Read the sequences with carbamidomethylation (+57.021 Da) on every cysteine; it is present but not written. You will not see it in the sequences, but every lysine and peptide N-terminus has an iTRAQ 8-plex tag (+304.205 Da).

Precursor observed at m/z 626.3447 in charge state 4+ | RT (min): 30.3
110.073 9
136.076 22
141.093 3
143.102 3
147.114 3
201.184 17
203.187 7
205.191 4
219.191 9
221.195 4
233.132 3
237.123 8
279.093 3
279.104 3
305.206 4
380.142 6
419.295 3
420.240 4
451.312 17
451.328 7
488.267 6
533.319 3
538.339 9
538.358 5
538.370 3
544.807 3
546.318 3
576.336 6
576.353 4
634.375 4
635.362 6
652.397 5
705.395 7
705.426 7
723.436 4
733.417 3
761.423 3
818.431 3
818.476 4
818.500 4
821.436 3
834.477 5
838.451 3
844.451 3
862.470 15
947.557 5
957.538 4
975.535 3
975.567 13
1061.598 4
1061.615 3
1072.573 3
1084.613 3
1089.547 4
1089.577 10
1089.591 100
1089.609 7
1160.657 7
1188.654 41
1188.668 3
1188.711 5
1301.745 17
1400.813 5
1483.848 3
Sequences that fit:
- RDGQTLNVLVTYDANSK [secure]
Elemental formula: C94[13C]14H180N30[15N]2O35
Precursor mass error: -8.1 ppm
Bond coverage: 13 of 16
Measured neutral mass: 2501.350 Da
Order taken from the database: R1-D2, G3-Q4, T11-Y12
Assignments:
451.31 → y1
538.36 → y2
652.40 → y3
723.44 → y4
838.45 → y5
576.34 → b2
761.42 → b4
862.47 → b5
975.57 → b6
1089.59 → b7
1188.67 → b8
1301.75 → b9
1400.81 → b10
634.38 → y3-H2O
635.36 → y3-NH3
705.43 → y4-H2O
821.44 → y5-NH3
844.45 → b5-H2O
957.54 → b6-H2O
1072.57 → b7-NH3
1483.85 → b11-H2O
834.48 → a5
947.56 → a6
1061.60 → a7
136.08 → imm Y

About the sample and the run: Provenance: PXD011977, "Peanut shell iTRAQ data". Species of origin: Arachis hypogaea. Sample details: run type: fraction series; material: shell; extract: high-pH reversed-phase peptide fraction; itraq channels: mixed treatment conditions. The protease used was trypsin. The instrument in this experiment was TripleTOF 5600.